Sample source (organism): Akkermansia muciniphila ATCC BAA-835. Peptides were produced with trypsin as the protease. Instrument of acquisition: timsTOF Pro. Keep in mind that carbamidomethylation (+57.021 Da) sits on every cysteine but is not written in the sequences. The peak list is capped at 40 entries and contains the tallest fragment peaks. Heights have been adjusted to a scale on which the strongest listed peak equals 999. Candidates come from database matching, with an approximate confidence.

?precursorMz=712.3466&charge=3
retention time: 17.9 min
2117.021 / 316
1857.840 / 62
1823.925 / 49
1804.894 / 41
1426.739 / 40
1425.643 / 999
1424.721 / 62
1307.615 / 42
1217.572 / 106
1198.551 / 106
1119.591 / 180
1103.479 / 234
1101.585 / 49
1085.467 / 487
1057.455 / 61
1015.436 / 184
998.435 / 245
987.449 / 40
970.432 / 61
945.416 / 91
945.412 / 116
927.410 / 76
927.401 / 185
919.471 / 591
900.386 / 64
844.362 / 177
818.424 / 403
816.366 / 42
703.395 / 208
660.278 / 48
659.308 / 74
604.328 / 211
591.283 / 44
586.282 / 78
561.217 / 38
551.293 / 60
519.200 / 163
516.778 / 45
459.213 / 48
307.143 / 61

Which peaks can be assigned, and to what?
604.328 -> y5 | 703.395 -> y6 | 818.424 -> y7 | 919.471 -> y8 | 516.778 -> y9^2 | 1119.591 -> y10 | 519.200 -> b4 | 844.362 -> b7 | 945.412 -> b8 | 1103.479 -> b10 | 659.308 -> b12^2 | 1101.585 -> y10-18 | 551.293 -> y10-18^2 | 927.401 -> b8-18 | 998.435 -> b9-18 | 1085.467 -> b10-18 | 1198.551 -> b11-18 | 1857.840 -> b17-18 | 816.366 -> a7

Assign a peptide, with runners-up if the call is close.
YMHSPVETASLTDVENTIK
Posterior probability: 0.99

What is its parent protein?
Peptidase M42 family protein (Amuc_0537, B2UP05), residues 322 to 340.